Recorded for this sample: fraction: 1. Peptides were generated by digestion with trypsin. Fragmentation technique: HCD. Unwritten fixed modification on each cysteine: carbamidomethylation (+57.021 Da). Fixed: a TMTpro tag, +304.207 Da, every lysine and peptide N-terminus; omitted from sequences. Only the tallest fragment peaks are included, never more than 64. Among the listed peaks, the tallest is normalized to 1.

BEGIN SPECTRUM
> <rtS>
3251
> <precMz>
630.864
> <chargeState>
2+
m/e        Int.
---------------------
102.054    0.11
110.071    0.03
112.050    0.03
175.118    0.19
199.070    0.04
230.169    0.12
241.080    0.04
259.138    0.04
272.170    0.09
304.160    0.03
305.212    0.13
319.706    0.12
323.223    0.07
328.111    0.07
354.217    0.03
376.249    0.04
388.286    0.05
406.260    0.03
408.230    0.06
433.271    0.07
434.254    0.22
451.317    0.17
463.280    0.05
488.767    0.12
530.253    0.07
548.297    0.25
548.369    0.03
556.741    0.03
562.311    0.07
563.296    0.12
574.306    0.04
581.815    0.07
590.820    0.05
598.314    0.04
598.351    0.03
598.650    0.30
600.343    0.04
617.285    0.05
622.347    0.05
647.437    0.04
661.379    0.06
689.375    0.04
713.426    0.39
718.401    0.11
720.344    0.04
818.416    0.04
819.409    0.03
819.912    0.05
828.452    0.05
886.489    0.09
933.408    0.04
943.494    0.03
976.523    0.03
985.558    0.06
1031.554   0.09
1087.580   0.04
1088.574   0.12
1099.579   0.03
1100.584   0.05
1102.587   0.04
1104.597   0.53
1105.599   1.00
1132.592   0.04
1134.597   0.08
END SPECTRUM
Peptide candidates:
  QDLGPAVTR, 0.99
Cleavages seen: 7 of 8
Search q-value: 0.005
Order not fixed by the main ion series: P5-A6
Peak labels: y_7 (713.426) | b_2 (548.297) | y_1 (175.118) | whole tag (305.212) | b_4 (718.401) | b_6 (886.489) | b_1 (433.271) | b_7 (985.558) | b_3 (661.379) | prec-NH3 2+ (622.347) | y_8 (828.452) | y_6 (600.343) | y_2-NH3 (259.138)